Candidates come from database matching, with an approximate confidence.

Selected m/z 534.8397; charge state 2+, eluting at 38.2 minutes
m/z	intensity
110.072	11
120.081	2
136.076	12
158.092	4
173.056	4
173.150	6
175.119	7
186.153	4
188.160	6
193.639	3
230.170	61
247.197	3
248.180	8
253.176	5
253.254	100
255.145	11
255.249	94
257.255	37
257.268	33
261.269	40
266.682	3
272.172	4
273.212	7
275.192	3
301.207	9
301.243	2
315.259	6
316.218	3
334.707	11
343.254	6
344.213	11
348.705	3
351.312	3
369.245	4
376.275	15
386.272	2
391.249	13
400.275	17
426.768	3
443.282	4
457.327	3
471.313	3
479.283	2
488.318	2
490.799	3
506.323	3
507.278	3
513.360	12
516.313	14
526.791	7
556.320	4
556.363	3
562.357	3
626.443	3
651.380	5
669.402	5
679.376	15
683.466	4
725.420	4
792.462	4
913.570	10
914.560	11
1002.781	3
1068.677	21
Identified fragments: tag ion = 230.170, p = 1068.677, b2 = 400.275, b3 = 513.360, y2-NH3 = 255.145, b1 = 301.207, y1 = 175.119, a1 = 273.212, y6 = 669.402, b5 = 683.466, y2 = 272.172, y5 = 556.320, y1-NH3 = 158.092, b4 = 626.443
Peptide call: [+229.1629]-AVIIGNPR [probable]
PTMs: a TMT 6/10/11-plex tag on the N-terminus
Elemental formula: C45[13C]4H86N13[15N]O12
Mass error: -0.5 ppm
Explained intensity: 23%
Bond coverage: 7 of 7
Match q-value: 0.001
Protein match: phenylalanine--tRNA ligase (KIW84_041513, A0A9D4X9V9)
Location: 448-455
Organism: Pisum sativum
Order taken from the database: none

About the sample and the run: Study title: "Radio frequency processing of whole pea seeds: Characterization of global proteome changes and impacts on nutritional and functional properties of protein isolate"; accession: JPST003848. The sample comes from Lathyrus oleraceus subsp. oleraceus. Sample details: material: seed protein isolate. Proteins were subjected to digestion with trypsin. The measurements were made on Q Exactive.